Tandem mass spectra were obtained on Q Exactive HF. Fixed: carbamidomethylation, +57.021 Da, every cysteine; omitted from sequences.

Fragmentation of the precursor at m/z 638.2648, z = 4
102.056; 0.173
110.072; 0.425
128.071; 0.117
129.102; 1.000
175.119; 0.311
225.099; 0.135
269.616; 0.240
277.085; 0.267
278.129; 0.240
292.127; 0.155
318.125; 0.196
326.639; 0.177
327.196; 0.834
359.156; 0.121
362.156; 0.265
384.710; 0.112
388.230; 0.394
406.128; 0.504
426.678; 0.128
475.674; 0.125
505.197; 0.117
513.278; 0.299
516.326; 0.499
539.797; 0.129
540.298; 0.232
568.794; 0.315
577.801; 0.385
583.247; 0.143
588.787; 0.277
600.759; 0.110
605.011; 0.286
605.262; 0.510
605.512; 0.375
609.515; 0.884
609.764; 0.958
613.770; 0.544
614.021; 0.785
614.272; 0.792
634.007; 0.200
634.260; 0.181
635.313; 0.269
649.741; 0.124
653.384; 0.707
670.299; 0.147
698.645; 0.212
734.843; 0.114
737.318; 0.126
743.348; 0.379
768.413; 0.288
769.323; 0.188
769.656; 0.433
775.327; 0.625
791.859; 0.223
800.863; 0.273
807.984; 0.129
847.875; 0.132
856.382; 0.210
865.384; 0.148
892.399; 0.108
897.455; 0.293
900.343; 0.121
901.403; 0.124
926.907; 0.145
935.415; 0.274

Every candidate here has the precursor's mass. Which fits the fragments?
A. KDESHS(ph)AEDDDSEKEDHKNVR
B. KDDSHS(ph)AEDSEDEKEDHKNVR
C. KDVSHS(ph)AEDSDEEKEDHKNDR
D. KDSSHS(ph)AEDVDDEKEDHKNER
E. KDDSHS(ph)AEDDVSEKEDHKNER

The answer is KDDSHS(ph)AEDSEDEKEDHKNVR, option B.

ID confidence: 95%
Interpreted peaks: 175.12 [y1 +R]; 388.23 [y3 +NV]; 516.33 [y4 +K]; 653.38 [y5 +H]; 327.20 [y5++]; 768.41 [y6 +D]; 384.71 [y6++]; 897.46 [y7 +E]; 513.28 [y8++ +K]; 577.80 [y9++ +E]; 635.31 [y10++ +D]; 743.35 [y12++ +SE]; 800.86 [y13++ +D]; 865.38 [y14++ +E]; 807.98 [y20+++]; 359.16 [b3 +KDD]; 583.25 [b5 +SH]; 292.13 [b5++]; 568.79 [y9-H2O++]; 734.84 [y12-NH3++]; 791.86 [y13-H2O++]; 856.38 [y14-H2O++]; 892.40 [y15-NH3++]; 935.42 [y16-H3PO4++]; 326.64 [b6-H3PO4++]; 362.16 [b7-H3PO4++]; 426.68 [b8-H3PO4++]; 649.74 [b12-H3PO4++]; 900.34 [b16-H3PO4++]; 613.77 [parent-H3PO4++++]; 634.01 [parent-NH3++++]; 225.10 [internal SH]; 102.06 [imm E]; 110.07 [imm H]; 614.02 [parent-H3PO4++++ iso1]; 614.27 [parent-H3PO4++++ iso2]; 634.26 [parent-NH3++++ iso1]